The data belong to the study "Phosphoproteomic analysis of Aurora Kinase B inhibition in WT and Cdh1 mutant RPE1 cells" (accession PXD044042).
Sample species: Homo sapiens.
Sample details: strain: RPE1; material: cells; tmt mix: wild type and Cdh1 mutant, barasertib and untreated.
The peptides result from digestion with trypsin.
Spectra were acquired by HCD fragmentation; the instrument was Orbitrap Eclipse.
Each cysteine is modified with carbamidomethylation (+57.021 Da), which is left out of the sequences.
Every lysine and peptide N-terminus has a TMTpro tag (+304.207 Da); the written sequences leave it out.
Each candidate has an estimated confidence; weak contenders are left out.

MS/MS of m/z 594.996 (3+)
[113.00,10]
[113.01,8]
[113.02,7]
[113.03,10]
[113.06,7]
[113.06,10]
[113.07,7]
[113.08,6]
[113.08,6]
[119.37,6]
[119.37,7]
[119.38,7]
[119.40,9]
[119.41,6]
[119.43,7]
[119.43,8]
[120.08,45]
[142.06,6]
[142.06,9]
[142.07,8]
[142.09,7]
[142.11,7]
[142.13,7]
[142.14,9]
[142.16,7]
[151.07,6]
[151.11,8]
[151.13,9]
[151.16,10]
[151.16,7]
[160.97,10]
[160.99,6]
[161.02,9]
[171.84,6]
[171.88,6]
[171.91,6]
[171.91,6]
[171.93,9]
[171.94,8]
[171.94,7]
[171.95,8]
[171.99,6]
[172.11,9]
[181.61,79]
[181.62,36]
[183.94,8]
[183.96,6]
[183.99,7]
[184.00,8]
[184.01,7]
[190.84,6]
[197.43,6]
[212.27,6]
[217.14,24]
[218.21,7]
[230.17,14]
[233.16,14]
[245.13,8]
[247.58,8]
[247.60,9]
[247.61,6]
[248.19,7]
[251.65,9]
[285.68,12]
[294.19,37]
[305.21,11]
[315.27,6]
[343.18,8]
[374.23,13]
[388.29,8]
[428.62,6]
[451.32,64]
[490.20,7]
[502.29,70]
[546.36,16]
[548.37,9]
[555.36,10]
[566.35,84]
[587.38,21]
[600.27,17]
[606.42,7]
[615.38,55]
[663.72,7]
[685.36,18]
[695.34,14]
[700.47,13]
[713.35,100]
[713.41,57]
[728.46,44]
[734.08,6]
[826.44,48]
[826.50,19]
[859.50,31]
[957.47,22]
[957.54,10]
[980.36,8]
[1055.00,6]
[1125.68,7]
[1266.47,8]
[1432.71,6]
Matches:
1. S[Phospho]QLLMLFDK | very high, 99%
Modified residues: phosphorylation on S1; Formula: C66[13C]14H134N13[15N]4O23PS; Share of listed intensity explained: 49%; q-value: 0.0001; Source protein: GATOR1 complex protein NPRL3 (NPRL3, Q12980); Species: Homo sapiens; Order not fixed by the main ion series: S1-Q2
Matched peaks:
  120.08 immonium F
  217.14 internal-LM-CO
  245.13 internal-LM
  305.21 whole tag
  451.32 y(1)
  502.29 b(2)-H3PO4
  566.35 y(2)
  600.27 b(2)
  615.38 b(3)-H3PO4
  685.36 a(3)
  695.34 b(3)-H2O
  713.35 b(3)
  713.41 y(3)
  728.46 b(4)-H3PO4
  826.44 b(4)
  826.50 y(4)
  859.50 b(5)-H3PO4
  957.47 b(5)
  957.54 y(5)